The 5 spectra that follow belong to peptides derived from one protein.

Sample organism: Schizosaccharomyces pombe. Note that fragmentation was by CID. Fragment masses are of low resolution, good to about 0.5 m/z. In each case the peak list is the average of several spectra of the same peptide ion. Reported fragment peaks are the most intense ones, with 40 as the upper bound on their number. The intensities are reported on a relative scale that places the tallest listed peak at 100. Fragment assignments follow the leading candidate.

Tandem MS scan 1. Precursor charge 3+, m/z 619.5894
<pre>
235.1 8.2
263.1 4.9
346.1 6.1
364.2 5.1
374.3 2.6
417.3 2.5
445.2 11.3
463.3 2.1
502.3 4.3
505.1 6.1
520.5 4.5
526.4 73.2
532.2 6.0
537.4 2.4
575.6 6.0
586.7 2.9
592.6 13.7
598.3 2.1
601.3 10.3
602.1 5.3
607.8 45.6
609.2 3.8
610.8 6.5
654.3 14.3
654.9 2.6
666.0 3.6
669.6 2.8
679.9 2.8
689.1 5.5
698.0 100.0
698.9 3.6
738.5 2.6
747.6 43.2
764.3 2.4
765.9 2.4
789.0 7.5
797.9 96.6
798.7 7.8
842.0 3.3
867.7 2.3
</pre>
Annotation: 235.1 = a2+, 263.1 = b2+, 364.2 = b3+, 374.3 = y3+, 445.2 = b4-H2O+, 463.3 = b4+, 502.3 = y4+, 537.4 = y9++, 610.8 = y10++, 654.3 = y11++, 698.0 = y12++, 747.6 = y13++, 764.3 = y6+, 797.9 = y14++, 842.0 = b15++
Rank 1: DFTVSSM(+15.99)HGDM(+15.99)DQAQR
Confidence: 99%

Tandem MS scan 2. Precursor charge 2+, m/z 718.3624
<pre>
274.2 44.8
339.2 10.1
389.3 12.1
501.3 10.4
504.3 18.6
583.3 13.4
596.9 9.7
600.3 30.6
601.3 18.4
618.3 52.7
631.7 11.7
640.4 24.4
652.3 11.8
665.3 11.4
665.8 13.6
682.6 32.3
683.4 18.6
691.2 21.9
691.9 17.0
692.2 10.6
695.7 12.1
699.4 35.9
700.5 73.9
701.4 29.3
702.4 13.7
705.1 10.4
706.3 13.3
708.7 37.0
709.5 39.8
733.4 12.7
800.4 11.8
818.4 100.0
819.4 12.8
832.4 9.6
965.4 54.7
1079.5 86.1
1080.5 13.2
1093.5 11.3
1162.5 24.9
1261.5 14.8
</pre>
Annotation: 274.2 = y2+, 339.2 = b4-H2O+, 389.3 = y3+, 504.3 = y4+, 596.9 = y10++, 600.3 = b6-H2O+ or y5-H2O+, 618.3 = y5+ or b6+, 640.4 = y11++, 699.4 = b7-H2O+, 709.5 = prec-H2O++, 800.4 = b8-H2O+ or y7-H2O+, 818.4 = y7+, 819.4 = y7+ isotope, 965.4 = y8+, 1079.5 = y9+, 1080.5 = y9+ isotope, 1162.5 = b11+, 1261.5 = b12+
Rank 1: GVSINFVTNDDVR
Confidence: 99%

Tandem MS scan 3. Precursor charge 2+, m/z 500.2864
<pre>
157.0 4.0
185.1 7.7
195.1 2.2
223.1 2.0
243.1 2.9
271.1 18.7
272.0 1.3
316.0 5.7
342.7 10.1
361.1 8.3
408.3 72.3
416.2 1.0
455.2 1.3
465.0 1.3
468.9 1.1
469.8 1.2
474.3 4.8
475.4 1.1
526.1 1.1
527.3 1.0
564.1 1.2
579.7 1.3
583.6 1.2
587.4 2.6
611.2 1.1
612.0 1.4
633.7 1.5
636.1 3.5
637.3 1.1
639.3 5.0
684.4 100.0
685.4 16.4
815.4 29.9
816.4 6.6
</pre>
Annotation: 185.1 = b2+, 316.0 = b3+, 342.7 = y6++, 361.1 = y3+, 408.3 = y7++, 474.3 = y4+, 475.4 = y4+ isotope, 587.4 = y5+, 639.3 = b6+, 684.4 = y6+, 685.4 = y6+ isotope, 815.4 = y7+, 816.4 = y7+ isotope
Rank 1: AIMPILGER
Confidence: 99%

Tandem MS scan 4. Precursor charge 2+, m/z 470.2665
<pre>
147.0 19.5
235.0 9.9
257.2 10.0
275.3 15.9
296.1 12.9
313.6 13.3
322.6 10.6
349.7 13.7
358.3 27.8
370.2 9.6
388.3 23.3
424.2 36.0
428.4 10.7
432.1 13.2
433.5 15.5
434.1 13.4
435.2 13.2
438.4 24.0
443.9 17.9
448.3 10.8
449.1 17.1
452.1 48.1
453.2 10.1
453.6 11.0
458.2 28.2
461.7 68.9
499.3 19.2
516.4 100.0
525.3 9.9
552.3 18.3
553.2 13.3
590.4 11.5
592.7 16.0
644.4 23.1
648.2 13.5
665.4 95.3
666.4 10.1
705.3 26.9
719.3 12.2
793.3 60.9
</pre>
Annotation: 147.0 = y1+, 257.2 = y2-H2O+, 275.3 = y2+, 296.1 = b3+, 358.3 = y6++, 370.2 = y3-H2O+, 388.3 = y3+, 424.2 = b4+, 461.7 = prec-H2O++, 499.3 = y4-NH3+, 516.4 = y4+, 552.3 = b5+, 644.4 = y5+, 665.4 = b6+, 666.4 = b6+ isotope, 793.3 = b7+
Rank 1: E(-18.01)LAQQIQK
Confidence: 99%

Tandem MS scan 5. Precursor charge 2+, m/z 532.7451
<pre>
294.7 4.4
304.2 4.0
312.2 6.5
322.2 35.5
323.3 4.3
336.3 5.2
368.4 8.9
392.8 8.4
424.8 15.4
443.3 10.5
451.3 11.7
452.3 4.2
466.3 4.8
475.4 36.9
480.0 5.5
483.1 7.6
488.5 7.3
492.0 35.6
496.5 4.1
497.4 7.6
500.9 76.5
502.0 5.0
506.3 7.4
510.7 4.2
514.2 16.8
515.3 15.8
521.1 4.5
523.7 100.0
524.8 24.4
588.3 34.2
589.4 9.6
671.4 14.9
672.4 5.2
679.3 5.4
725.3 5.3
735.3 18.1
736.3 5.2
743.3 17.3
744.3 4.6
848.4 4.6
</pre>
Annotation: 294.7 = y4++, 304.2 = y2-H2O+, 312.2 = b3-H2O+, 322.2 = y2+, 368.4 = y5++, 424.8 = y6++, 451.3 = y3+, 452.3 = y3+ isotope, 475.4 = y7++, 523.7 = prec-H2O++, 588.3 = y4+, 589.4 = y4+ isotope, 725.3 = b6-H2O+, 735.3 = y5+, 736.3 = y5+ isotope, 743.3 = b6+, 744.3 = b6+ isotope, 848.4 = y6+
Rank 1: DTLM(+15.99)HEFR
Confidence: 99%

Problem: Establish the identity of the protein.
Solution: ATP-dependent RNA helicase eIF4A (tif1, P47943).

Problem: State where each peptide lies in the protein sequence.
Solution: AIMPILGER (49-57), ELAQQIQK (98-105), DFTVSSMHGDMDQAQR (282-297), DTLMHEFR (298-305), GVSINFVTNDDVR (356-368).

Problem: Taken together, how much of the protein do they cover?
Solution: They cover 54 of 392 residues (14%).